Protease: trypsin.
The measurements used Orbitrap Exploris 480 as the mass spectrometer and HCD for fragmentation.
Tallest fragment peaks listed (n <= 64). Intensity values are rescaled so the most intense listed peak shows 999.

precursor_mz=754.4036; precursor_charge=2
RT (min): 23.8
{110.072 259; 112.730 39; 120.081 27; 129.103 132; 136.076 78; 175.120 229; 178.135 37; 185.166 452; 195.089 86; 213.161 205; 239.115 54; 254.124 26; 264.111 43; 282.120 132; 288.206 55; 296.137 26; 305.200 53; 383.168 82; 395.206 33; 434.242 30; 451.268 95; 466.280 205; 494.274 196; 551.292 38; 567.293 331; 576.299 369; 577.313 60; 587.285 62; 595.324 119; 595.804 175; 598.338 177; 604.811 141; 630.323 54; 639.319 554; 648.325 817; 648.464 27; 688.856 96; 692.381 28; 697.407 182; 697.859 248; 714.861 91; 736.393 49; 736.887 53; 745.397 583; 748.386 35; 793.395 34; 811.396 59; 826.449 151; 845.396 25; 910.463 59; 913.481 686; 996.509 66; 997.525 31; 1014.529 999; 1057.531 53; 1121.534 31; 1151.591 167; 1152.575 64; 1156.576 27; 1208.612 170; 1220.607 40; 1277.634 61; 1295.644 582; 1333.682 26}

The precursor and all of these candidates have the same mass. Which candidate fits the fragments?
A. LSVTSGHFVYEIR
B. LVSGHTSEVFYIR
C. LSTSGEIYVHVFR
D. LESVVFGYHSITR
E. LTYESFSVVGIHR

B = LVSGHTSEVFYIR. Series b and y, matched ions: 8 for A, 23 for B, 3 for C, 3 for D and 3 for E.

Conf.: almost certain, 99%
Ions assigned: y8 (1014.529); y11++ (648.325); y7 (913.481); precursor-H2O++ (745.397); y11 (1295.644); y11-H2O++ (639.319); a2 (185.166); y9++ (576.299); y9-H2O++ (567.293); immonium H (110.072); y12++ (697.859); y1 (175.120); a5 (466.280); b2 (213.161); b5 (494.274); y5 (697.407); y4 (598.338); y10-H2O++ (595.804); y10 (1208.612); y9 (1151.591); y6 (826.449); y10++ (604.811); int(SGH) (282.120); b6 (595.324); y12-H2O++ (688.856); y3 (451.268); int(GH) (195.089); int(SGHT) (383.168); immonium Y (136.076); y11-H2O (1277.634); b6-H2O (577.313); b8 (811.396); b9 (910.463); y2 (288.206); int(HT) (239.115); b10 (1057.531); int(SGH-H2O) (264.111); b11 (1220.607); b8-H2O (793.395); y3-NH3 (434.242); immonium F (120.081); int(GHT) (296.137); b12 (1333.682)